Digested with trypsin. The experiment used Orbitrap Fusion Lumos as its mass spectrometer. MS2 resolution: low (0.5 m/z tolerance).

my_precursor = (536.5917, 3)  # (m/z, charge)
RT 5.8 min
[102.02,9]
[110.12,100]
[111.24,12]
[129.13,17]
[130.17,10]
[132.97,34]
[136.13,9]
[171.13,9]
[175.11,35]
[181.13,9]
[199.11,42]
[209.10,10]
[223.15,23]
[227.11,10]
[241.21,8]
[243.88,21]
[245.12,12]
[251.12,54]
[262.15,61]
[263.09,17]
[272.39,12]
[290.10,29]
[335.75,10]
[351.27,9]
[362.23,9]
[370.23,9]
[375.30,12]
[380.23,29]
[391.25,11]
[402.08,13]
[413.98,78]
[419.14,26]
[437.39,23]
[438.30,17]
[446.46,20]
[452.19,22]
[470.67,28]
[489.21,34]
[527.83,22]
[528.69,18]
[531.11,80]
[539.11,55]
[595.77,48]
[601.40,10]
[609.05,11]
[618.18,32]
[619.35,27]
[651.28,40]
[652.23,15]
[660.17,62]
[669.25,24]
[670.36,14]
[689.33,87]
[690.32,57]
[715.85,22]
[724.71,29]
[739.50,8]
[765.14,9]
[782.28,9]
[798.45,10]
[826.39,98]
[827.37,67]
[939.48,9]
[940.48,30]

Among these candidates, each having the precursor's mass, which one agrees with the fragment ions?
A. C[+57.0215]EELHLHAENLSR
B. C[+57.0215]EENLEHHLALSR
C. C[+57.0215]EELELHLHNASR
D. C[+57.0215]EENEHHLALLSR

Choice A (C[+57.0215]EELHLHAENLSR). Matched b and y fragment ions: 20 for A, 10 for B, 8 for C and 9 for D.

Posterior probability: 0.99
Ion assignments: H immonium = 110.12; y7 = 826.39; y6 = 689.33; y7^2+ = 413.98; y7 isotope = 827.37; y11^2+ = 660.17; y2 = 262.15; y9^2+ = 539.11; y10^2+ = 595.77; y1 = 175.11; a1 = 132.97; y4 = 489.21; y5 = 618.18; b2 = 290.10; b3 = 419.14; b5 = 669.25; y3 = 375.30; b6 = 782.28; y8 = 939.48